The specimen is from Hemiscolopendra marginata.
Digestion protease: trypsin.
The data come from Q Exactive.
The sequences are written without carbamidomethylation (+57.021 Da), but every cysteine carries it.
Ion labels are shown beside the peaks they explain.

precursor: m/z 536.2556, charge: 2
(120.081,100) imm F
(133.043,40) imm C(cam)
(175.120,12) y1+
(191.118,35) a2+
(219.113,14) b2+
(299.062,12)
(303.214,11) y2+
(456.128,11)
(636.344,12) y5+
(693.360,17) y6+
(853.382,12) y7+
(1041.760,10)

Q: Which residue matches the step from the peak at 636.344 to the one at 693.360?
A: The gap comes to 57.016. The residue that fits is glycine (G), residue mass 57.021.

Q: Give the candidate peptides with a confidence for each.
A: FACGGFEKR 99%